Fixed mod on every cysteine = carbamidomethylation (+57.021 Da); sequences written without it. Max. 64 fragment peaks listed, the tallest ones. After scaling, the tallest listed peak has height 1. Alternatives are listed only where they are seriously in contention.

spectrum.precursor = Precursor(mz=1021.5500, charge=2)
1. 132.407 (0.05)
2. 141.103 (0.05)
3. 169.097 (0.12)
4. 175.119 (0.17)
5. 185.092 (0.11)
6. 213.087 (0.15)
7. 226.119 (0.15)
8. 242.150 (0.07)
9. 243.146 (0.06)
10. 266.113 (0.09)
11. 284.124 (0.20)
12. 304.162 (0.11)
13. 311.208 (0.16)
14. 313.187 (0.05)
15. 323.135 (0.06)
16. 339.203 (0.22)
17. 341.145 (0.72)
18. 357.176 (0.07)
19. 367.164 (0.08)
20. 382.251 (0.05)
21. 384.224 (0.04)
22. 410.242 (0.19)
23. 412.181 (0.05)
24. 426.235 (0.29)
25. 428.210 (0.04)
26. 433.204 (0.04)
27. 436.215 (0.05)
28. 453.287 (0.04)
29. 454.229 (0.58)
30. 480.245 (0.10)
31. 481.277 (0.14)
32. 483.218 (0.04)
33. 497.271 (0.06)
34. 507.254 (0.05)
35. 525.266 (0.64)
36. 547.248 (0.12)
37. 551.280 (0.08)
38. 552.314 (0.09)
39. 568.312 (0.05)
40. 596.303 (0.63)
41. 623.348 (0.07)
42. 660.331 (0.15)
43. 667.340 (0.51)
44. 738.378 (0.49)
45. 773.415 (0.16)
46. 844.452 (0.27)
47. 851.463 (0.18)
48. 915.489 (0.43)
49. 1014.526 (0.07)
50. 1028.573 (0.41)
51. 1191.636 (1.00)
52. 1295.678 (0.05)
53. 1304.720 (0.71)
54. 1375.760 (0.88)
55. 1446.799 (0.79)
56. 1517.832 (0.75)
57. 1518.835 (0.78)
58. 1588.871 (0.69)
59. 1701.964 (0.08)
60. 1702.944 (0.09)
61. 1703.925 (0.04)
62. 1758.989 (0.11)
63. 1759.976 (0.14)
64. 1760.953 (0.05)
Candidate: DPAGLAAAAIYIAALLNEER
Match probability: 99%
Modifications: none
Error: +0.5 ppm
Intensity explained: 91%
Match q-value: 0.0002
Neutral mass: 2041.085 Da
Assigned peaks: 1191.636 y10, 1375.760 y12, 1446.799 y13, 1518.835 y14 iso1, 1517.832 y14, 341.145 b4, 1304.720 y11, 1588.871 y15, 525.266 b6, 596.303 b7, 454.229 b5, 667.340 b8, 738.378 b9, 915.489 y8, 1028.573 y9, 426.235 a5, 844.452 y7, 339.203 PAGL internal, 284.124 b3, 410.242 PAGLA internal, 851.463 b10, 175.119 y1, 773.415 y6, 660.331 y5, 213.087 b2, 226.119 PAG internal, 481.277 PAGLAA internal, 547.248 y4, 169.097 PA internal, 185.092 a2, 304.162 y2, 1758.989 y17, 266.113 b3-H2O, 1701.964 y16, 242.150 AGL internal, 1014.526 b11, 357.176 LNE internal, 497.271 a6, 323.135 b4-H2O, 568.312 a7, 507.254 b6-H2O, 141.103 PA-CO internal, 436.215 b5-H2O, 313.187 AGLA internal, 433.204 y3

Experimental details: Experimental condition: organism: Metallosphaera javensis and Candidatus Micrarchaeota ARM-1; material: whole cells; treatment: co-culture with symbiont ARM-1. The enzyme used for digestion was trypsin. How were the spectra acquired? On Orbitrap Exploris 480, using HCD.